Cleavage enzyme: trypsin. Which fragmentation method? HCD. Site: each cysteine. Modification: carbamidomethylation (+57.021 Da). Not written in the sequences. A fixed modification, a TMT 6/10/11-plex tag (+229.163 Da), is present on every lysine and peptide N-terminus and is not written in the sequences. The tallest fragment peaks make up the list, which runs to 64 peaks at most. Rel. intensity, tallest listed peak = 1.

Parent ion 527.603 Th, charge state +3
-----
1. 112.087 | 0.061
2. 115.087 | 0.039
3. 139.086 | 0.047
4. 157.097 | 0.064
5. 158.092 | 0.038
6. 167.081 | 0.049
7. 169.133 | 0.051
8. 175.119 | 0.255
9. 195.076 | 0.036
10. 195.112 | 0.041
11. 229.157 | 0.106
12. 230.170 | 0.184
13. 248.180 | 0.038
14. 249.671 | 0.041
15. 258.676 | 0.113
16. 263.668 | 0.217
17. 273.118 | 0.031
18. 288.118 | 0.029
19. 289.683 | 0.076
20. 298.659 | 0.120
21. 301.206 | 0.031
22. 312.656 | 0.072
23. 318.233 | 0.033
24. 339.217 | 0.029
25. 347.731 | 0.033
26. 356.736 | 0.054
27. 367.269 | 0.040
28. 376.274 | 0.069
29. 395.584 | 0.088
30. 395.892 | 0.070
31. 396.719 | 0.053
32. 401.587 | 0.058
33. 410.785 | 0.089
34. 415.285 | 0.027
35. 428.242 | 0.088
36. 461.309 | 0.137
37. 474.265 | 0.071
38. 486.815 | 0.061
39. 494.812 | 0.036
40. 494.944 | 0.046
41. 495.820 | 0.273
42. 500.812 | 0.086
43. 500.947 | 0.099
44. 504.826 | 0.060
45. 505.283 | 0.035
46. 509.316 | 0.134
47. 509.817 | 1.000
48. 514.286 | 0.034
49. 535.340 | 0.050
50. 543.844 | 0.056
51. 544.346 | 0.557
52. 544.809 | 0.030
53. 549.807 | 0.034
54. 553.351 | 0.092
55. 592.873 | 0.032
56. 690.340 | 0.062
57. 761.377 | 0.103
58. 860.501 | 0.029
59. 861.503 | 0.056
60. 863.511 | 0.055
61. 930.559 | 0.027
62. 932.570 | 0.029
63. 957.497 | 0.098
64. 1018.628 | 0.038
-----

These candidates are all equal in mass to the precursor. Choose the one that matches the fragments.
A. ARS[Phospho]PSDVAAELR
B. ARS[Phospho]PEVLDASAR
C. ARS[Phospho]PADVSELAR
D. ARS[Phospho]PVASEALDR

D. Matched b and y ions per candidate: 5 for A, 5 for B, 5 for C and 8 for D.

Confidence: secure, 99%
Labelled peaks: 175.12 is y1, 263.67 is b3-98(2+), 230.17 is cleaved tag, 229.16 is b2(2+), 761.38 is y7, 957.50 is y9, 312.66 is b3(2+), 474.27 is y4, 690.34 is y6, 112.09 is imm. R-17, 494.94 is parent-98(3+), 158.09 is y1-17, 505.28 is b8-98(2+), 301.21 is b1, 273.12 is y2-17